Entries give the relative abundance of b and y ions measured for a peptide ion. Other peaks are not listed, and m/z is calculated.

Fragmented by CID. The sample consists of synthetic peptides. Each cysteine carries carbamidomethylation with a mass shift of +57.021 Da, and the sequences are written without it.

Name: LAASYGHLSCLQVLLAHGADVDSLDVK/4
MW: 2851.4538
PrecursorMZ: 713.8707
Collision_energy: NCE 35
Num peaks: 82
237.650 1 y4++
246.181 1 y2
256.166 1 b3
281.166 1 y5++
343.198 1 b4
350.674 1 b7++
361.208 1 y3
385.860 1 y11+++
388.213 1 y7++
409.539 1 y12+++
445.727 1 y8++
447.233 1 y13+++
450.732 1 b9++
474.292 1 y4
481.245 1 y9++
506.261 1 b5
517.951 1 y15+++
530.748 1 b10++
560.637 1 y16+++
561.324 2 y5
563.282 1 b6
578.286 2 y11++
587.290 2 b11++
598.332 1 y17+++
612.326 1 b17+++
613.804 2 y12++
631.333 1 b18+++
651.319 7 b12++
651.675 7 y18+++
655.012 1 b19+++
670.346 4 y13++
676.351 3 y6
680.686 1 y19+++
700.341 3 b7
700.853 3 b13++
718.381 1 y20+++
726.888 6 y14++
757.395 2 b14++
764.067 1 y21+++
775.420 1 y7
776.422 12 y15++
783.074 5 y22+++
793.730 1 b23+++
813.425 1 b8
813.937 1 b15++
831.425 2 b24+++
837.428 6 y23+++
840.452 8 y16++
849.456 1 b16++
866.439 5 y24+++
869.767 1 b25+++
890.118 100 y25+++
890.447 100 y8
896.994 1 y17++
900.457 1 b9
902.790 1 b26+++
913.797 18 y26+++
917.985 1 b17++
946.496 1 b18++
961.484 1 y9
977.009 2 y18++
982.015 1 b19++
1018.505 1 y10
1020.525 2 y19++
1039.528 4 b20++
1060.488 1 b10
1077.067 1 y20++
1089.062 1 b21++
1145.597 1 y21++
1146.576 1 b22++
1155.564 1 y11
1173.572 1 b11
1174.107 1 y22++
1190.092 1 b23++
1226.601 1 y12
1255.639 1 y23++
1301.631 1 b12
1304.147 1 b25++
1339.685 1 y13
1400.699 1 b13
1513.783 1 b14
1626.867 1 b15

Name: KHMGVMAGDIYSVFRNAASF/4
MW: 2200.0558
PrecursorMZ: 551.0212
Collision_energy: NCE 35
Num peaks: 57
166.086 28 y1
185.102 1 b5+++
199.104 1 b3++
252.461 1 b7+++
253.118 37 y2
266.161 2 b2
271.468 1 b8+++
277.149 4 b5++
324.155 9 y3
333.172 1 y6++
342.670 7 b6++
378.188 17 b7++
395.193 1 y4
406.699 7 b8++
406.706 7 y7++
430.870 6 b12+++
454.223 6 b4
456.240 5 y8++
463.893 8 b13+++
464.212 8 b9++
509.235 5 y5
512.916 5 b14+++
520.754 20 b10++
553.292 1 b5
564.950 21 b15+++
581.288 2 y10++
602.286 10 b11++
602.964 50 b16+++
637.830 19 y11++
645.802 20 b12++
650.322 75 b18+++
665.337 13 y6
679.333 100 b19+++
684.332 4 b6
691.661 2 y19+++
695.336 23 b13++
695.344 23 y12++
723.854 2 y13++
755.369 2 b7
759.373 2 y14++
768.871 4 b14++
812.391 11 b8
812.405 11 y7
846.921 5 b15++
874.427 1 y16++
902.938 1 y17++
903.943 11 b16++
911.473 3 y8
927.418 1 b9
939.461 22 b17++
968.458 1 y18++
974.980 12 b18++
998.505 1 y9
1040.502 1 b10
1203.565 1 b11
1274.653 1 y11
1290.597 1 b12

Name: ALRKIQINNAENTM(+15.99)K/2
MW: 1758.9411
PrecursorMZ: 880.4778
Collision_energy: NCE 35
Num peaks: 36
294.148 5 y2
341.230 10 b3
395.196 10 y3
469.206 18 y8++
469.301 18 b8++
469.325 18 b4
509.239 36 y4
526.322 1 b9++
561.841 4 b10++
582.409 40 b5
589.777 1 y10++
626.362 5 b11++
638.281 18 y5
646.319 4 y11++
683.383 10 b12++
709.319 14 y6
710.367 55 y12++
710.467 55 b6
733.907 35 b13++
788.417 19 y13++
807.425 58 b14++
823.361 87 y7
823.551 87 b7
844.959 4 y14++
937.404 71 y8
937.594 71 b8
1050.488 20 y9
1051.637 41 b9
1122.674 39 b10
1178.547 24 y10
1251.717 100 b11
1291.631 7 y11
1365.760 45 b12
1419.726 11 y12
1466.807 17 b13
1613.843 2 b14

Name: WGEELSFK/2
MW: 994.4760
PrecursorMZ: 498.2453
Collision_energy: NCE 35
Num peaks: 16
147.113 9 y1
244.108 14 b2
294.181 46 y2
312.174 1 y5++
373.151 12 b3
376.695 1 y6++
381.213 100 y3
405.206 1 y7++
494.297 3 y4
502.193 1 b4
615.277 6 b5
623.340 41 y5
702.309 2 b6
752.383 50 y6
809.404 65 y7
849.378 4 b7

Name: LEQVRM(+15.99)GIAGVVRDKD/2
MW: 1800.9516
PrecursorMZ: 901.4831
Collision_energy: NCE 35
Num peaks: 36
262.140 1 y2
371.193 1 b3
377.167 1 y3
430.235 1 y8++
470.261 1 b4
472.255 1 b8++
515.288 1 y10++
533.268 1 y4
585.819 1 b11++
588.806 1 y11++
626.362 4 b5
632.336 1 y5
635.353 1 b12++
713.403 10 b13++
716.390 1 y13++
731.405 2 y6
770.917 96 b14++
773.397 2 b6
780.420 14 y14++
788.426 3 y7
830.419 2 b7
834.964 100 b15++
844.941 34 y15++
859.463 2 y8
943.503 2 b8
972.547 1 y9
1014.540 2 b9
1029.569 3 y10
1071.562 1 b10
1170.630 1 b11
1176.604 1 y11
1269.698 1 b12
1332.705 1 y12
1425.799 1 b13
1431.774 1 y13
1540.826 1 b14